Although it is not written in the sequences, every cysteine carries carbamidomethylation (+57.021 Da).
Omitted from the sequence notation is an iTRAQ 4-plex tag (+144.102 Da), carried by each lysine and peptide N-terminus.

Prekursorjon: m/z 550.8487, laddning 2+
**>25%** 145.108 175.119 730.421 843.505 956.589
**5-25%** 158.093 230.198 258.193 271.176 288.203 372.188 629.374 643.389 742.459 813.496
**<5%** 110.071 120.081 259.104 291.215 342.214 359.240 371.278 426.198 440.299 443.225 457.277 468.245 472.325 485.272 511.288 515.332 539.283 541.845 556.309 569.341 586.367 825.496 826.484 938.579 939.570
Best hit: ILSGNLALR, 99%
Elemental formula: C46[13C]3H89N14[15N]O13; Calculated mass: 1099.6835 Da; Error: -0.6 ppm; Explained intensity: 74%; Species: Mus musculus; Neutral mass: 1099.683 Da; Residues whose order the peaks leave open: none
Peak assignments: whole tag = 145.108 | y1-NH3+ = 158.093 | y1+ = 175.119 | a1+ = 230.198 | b1+ = 258.193 | SGN internal = 259.104 | y2-NH3+ = 271.176 | y2+ = 288.203 | y3-NH3+ = 342.214 | y3+ = 359.240 | b2+ = 371.278 | LSGN internal = 372.188 | b3-H2O+ = 440.299 | y4+ = 472.325 | b4+ = 515.332 | parent-H2O++ = 541.845 | y5-NH3+ = 569.341 | y5+ = 586.367 | b5+ = 629.374 | y6+ = 643.389 | y7+ = 730.421 | b6+ = 742.459 | b7+ = 813.496 | y8-H2O+ = 825.496 | y8-NH3+ = 826.484 | y8+ = 843.505

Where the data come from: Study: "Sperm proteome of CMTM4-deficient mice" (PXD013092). Material from Mus musculus was analysed. Sample conditions: material: sperm; itraq mix: Cmtm4 knockout and wild type. The digest was prepared with trypsin. Data were collected on Q Exactive.